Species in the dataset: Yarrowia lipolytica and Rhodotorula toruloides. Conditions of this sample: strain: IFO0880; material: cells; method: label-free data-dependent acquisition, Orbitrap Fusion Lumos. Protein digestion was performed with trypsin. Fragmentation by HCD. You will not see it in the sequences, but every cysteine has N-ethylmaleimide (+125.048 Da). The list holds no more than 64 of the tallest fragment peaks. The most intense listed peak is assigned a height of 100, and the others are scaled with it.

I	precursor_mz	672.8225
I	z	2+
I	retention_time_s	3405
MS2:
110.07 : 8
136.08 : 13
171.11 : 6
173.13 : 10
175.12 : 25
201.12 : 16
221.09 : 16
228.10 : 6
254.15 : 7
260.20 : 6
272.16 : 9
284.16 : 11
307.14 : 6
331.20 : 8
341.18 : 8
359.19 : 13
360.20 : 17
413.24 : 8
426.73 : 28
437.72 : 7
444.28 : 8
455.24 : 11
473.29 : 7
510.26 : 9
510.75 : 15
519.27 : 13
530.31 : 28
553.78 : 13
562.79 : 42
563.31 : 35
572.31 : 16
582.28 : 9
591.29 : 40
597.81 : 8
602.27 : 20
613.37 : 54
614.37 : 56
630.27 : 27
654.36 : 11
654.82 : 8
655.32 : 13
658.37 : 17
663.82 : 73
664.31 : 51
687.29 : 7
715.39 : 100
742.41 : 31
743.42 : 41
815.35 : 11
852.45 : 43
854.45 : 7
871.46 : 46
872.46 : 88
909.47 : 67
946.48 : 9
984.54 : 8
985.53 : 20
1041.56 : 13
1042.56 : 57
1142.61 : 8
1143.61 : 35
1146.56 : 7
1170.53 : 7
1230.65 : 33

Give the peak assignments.
imm(H): 110.07
imm(Y): 136.08
int GL: 171.11
y1: 175.12
b2: 221.09
y3: 360.20
y8^2+: 426.73
y9^2+: 455.24
y4: 473.29
y10-NH3^2+: 510.75
y10^2+: 519.27
y5: 530.31
y11-H2O^2+: 553.78
y11^2+: 562.79
y12-H2O^2+: 582.28
y12^2+: 591.29
a6: 602.27
b6: 630.27
y6: 658.37
precursor-H2O^2+: 663.82
precursor-NH3^2+: 664.31
b7: 687.29
y7: 715.39
b8: 815.35
y8: 852.45
y9: 909.47
b12: 1170.53

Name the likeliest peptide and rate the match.
YGSQGHGQGLNAR
Estimated confidence: high

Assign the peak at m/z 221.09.
m/z 221.09 corresponds to b2, i.e. the first 2 residues (YG), charge 1+.

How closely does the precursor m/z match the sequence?
Error -1.9 ppm vs. calculated m/z 672.8238.